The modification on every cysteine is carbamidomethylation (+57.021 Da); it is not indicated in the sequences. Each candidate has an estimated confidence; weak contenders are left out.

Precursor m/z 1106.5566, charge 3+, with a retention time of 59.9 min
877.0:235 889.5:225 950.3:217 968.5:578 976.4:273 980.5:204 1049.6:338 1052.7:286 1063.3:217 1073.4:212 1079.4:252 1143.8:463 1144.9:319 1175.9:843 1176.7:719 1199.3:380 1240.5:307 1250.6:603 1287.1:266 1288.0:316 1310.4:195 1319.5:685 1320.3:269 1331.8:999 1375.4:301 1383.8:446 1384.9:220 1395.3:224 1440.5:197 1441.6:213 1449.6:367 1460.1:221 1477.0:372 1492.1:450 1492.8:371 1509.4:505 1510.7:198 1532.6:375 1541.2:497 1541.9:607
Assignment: VHVSEEGTEPEAM[Oxidation]LQVLGPKPALPAGTEDTAK
Confidence: 0.90
Modifications: oxidation on M13
Intensity explained: 33%
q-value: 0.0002
Source protein: Gelsolin (GSN, P06396)
Observed mass: 3316.648 Da
Peaks accounted for: y_23 2+ 1175.9; y_26 2+ 1319.5; b_9 968.5; y_30 2+ 1541.2; y_29 2+ 1492.1; y_27 2+ 1383.8; y_24 2+ 1240.5; b_16 2+ 877.0; y_9 889.5; b_9-H2O 950.3; y_11 1073.4; y_26-H2O 2+ 1310.4

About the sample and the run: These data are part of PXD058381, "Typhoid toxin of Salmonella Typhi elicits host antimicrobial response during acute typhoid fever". The sample was obtained from Homo sapiens. Sample details: material: blood plasma, immunodepleted of 14 abundant proteins. Enzyme used for proteolysis: trypsin. Spectra from LTQ Orbitrap Elite, fragmentation method CID. Fragment tolerance: 0.5 m/z.